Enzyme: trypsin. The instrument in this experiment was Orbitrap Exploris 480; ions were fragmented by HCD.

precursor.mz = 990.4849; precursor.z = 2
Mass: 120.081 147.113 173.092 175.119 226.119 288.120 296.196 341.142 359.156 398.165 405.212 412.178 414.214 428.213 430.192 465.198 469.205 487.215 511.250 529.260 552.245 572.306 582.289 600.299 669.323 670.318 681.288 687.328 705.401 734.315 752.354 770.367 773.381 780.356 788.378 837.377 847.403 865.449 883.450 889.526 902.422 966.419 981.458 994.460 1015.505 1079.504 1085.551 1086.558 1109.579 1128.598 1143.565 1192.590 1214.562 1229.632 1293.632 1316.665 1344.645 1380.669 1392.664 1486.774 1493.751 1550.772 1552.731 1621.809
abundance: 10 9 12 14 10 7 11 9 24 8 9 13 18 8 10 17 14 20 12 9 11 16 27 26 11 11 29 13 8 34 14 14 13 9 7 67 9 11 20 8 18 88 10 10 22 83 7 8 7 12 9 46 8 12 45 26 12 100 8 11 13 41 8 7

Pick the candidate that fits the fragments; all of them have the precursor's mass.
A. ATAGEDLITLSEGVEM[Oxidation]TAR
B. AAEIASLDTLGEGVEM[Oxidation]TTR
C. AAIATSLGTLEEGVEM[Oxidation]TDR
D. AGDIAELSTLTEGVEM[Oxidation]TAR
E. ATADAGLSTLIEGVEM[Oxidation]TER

(E)

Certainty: 0.99
Matched peaks:
y1 175.12
y3 405.21
y4 552.25
y5 681.29
y6 780.36
y7 837.38
y8 966.42
y9 1079.50
y10 1192.59
y11 1293.63
y12 1380.67
y13 1493.75
y14 1550.77
y15 1621.81
b2 173.09
b4 359.16
b5 430.19
b6 487.22
b7 600.30
b8 687.33
b9 788.38
y7-CH4SO 773.38
y8-CH4SO 902.42
y9-CH4SO 1015.51
y11-CH4SO 1229.63
y12-CH4SO 1316.67
y14-CH4SO 1486.77
b3-H2O 226.12
b4-H2O 341.14
b5-H2O 412.18
b6-H2O 469.21
b7-H2O 582.29
b8-H2O 669.32
b9-H2O 770.37
b10-H2O 883.45
a7 572.31
internal TAD 288.12